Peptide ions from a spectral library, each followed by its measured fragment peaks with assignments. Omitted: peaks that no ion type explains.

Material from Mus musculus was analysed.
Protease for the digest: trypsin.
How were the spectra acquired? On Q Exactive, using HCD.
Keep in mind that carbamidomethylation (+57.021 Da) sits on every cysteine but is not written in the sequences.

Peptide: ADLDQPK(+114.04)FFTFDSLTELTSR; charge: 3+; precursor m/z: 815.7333
	m/z:187.071, I:101, assignment:b2
	m/z:221.129, I:94, assignment:int(FT-CO)
	m/z:229.118, I:93, assignment:int(DL)
	m/z:244.091, I:92, assignment:int(DQ)
	m/z:249.124, I:75, assignment:int(FT)
	m/z:262.150, I:88, assignment:y2
	m/z:300.155, I:234, assignment:b3
	m/z:340.197, I:209, assignment:int(PK(+114.04))
	m/z:357.175, I:57, assignment:int(LDQ)
	m/z:363.199, I:308, assignment:y3
	m/z:415.181, I:212, assignment:b4
	m/z:476.282, I:320, assignment:y4
	m/z:487.265, I:110, assignment:int(PK(+114.04)F)
	m/z:525.231, I:59, assignment:b5-H2O
	m/z:543.240, I:282, assignment:b5
	m/z:605.323, I:474, assignment:y5
	m/z:706.371, I:999, assignment:y6
	m/z:735.381, I:205, assignment:int(PK(+114.04)FFT)
	m/z:819.455, I:306, assignment:y7
	m/z:882.440, I:91, assignment:b7
	m/z:906.489, I:671, assignment:y8
	m/z:951.984, I:594, assignment:y15++
	m/z:1021.518, I:656, assignment:y9
	m/z:1168.589, I:325, assignment:y10
	m/z:1269.628, I:285, assignment:y11
	m/z:1416.710, I:94, assignment:y12
Conf.: 99%

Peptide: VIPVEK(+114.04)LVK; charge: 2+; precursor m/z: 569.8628
	m/z:84.045, I:41, assignment:imm E-H2O
	m/z:84.081, I:199, assignment:imm K-NH3
	m/z:86.097, I:492, assignment:imm L/I
	m/z:102.055, I:20, assignment:imm E
	m/z:129.102, I:122, assignment:y1-H2O
	m/z:130.086, I:76, assignment:y1-NH3
	m/z:147.113, I:122, assignment:y1
	m/z:169.133, I:209, assignment:int(PV-CO)
	m/z:185.164, I:522, assignment:a2
	m/z:197.128, I:106, assignment:int(PV)
	m/z:213.160, I:131, assignment:b2
	m/z:246.181, I:21, assignment:y2
	m/z:326.170, I:45, assignment:int(PVE)
	m/z:454.779, I:15, assignment:y7-H2O++
	m/z:463.786, I:999, assignment:y7++
	m/z:520.326, I:14, assignment:y8++
	m/z:601.398, I:61, assignment:y4
	m/z:681.388, I:65, assignment:int(PVEK(+114.04)L)
	m/z:712.431, I:14, assignment:y5-H2O
	m/z:730.445, I:220, assignment:y5
	m/z:780.460, I:107, assignment:b6
	m/z:829.517, I:102, assignment:y6
	m/z:926.567, I:523, assignment:y7
Conf.: 99%

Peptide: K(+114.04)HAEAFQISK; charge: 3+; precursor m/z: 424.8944
	m/z:101.071, I:338, assignment:imm Q
	m/z:102.055, I:81, assignment:imm E
	m/z:110.071, I:242, assignment:imm H
	m/z:120.081, I:999, assignment:imm F
	m/z:129.102, I:470, assignment:y1-H2O
	m/z:130.086, I:179, assignment:y1-NH3
	m/z:147.113, I:397, assignment:y1
	m/z:216.134, I:150, assignment:y2-H2O
	m/z:234.145, I:662, assignment:y2
	m/z:303.170, I:121, assignment:y5-NH3++
	m/z:347.228, I:346, assignment:y3
	m/z:457.277, I:178, assignment:y4-H2O
	m/z:458.261, I:349, assignment:y4-NH3
	m/z:475.288, I:301, assignment:y4
	m/z:515.768, I:516, assignment:y9++
	m/z:622.357, I:261, assignment:y5
	m/z:693.394, I:227, assignment:y6
	m/z:822.434, I:76, assignment:y7
	m/z:893.479, I:239, assignment:y8
Conf.: 99%

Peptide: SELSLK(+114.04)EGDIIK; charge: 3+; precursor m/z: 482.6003
	m/z:102.055, I:78, assignment:imm E
	m/z:129.102, I:224, assignment:y1-H2O
	m/z:130.086, I:214, assignment:y1-NH3
	m/z:147.112, I:378, assignment:y1
	m/z:173.128, I:284, assignment:int(LS-CO)
	m/z:187.143, I:56, assignment:y3++
	m/z:189.086, I:999, assignment:a2
	m/z:199.180, I:153, assignment:int(II-CO)
	m/z:201.123, I:166, assignment:int(LS)
	m/z:217.081, I:829, assignment:b2
	m/z:227.175, I:51, assignment:int(II)
	m/z:260.196, I:218, assignment:y2
	m/z:286.139, I:68, assignment:int(GDI)
	m/z:312.154, I:45, assignment:b3-H2O
	m/z:330.164, I:103, assignment:b3
	m/z:356.227, I:44, assignment:int(LK(+114.04))
	m/z:372.187, I:72, assignment:int(K(+114.04)E)
	m/z:373.279, I:94, assignment:y3
	m/z:399.183, I:88, assignment:b4-H2O
	m/z:415.181, I:54, assignment:int(EGDI)
	m/z:417.198, I:62, assignment:b4
	m/z:443.262, I:65, assignment:int(SLK(+114.04))
	m/z:458.756, I:251, assignment:y7++
	m/z:515.301, I:195, assignment:y8++
	m/z:545.329, I:299, assignment:y5
	m/z:556.341, I:44, assignment:int(LSLK(+114.04))
	m/z:558.821, I:114, assignment:y9++
	m/z:615.358, I:86, assignment:y10++
	m/z:656.365, I:77, assignment:y6-H2O
	m/z:674.371, I:529, assignment:y6
	m/z:916.508, I:226, assignment:y7
	m/z:1029.592, I:82, assignment:y8
	m/z:1116.625, I:80, assignment:y9
Conf.: 99%

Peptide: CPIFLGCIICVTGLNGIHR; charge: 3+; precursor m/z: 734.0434
	m/z:175.119, I:151, assignment:y1
	m/z:228.135, I:30, assignment:int(LN)
	m/z:274.122, I:36, assignment:int(CI)
	m/z:295.150, I:32, assignment:y2-NH3
	m/z:312.176, I:114, assignment:y2
	m/z:331.143, I:83, assignment:int(LGC)
	m/z:361.153, I:41, assignment:int(CVT)
	m/z:371.174, I:299, assignment:b3
	m/z:434.243, I:87, assignment:y8++
	m/z:444.226, I:30, assignment:int(LGCI)
	m/z:482.283, I:103, assignment:y4
	m/z:490.247, I:32, assignment:a4
	m/z:518.243, I:104, assignment:b4
	m/z:563.787, I:37, assignment:y10++
	m/z:596.326, I:248, assignment:y5
	m/z:631.326, I:114, assignment:b5
	m/z:688.348, I:125, assignment:b6
	m/z:709.415, I:138, assignment:y6
	m/z:766.429, I:565, assignment:y7
	m/z:785.409, I:82, assignment:y14++
	m/z:848.378, I:426, assignment:b7
	m/z:867.478, I:999, assignment:y8
	m/z:933.466, I:37, assignment:a8
	m/z:961.462, I:383, assignment:b8
	m/z:966.548, I:291, assignment:y9
	m/z:1056.526, I:29, assignment:b9-H2O
	m/z:1074.550, I:189, assignment:b9
	m/z:1126.577, I:631, assignment:y10
	m/z:1234.579, I:32, assignment:b10
	m/z:1239.653, I:161, assignment:y11
Conf.: 85%
Other contenders: PCIFLGCIICVTGLNGIHR (10%)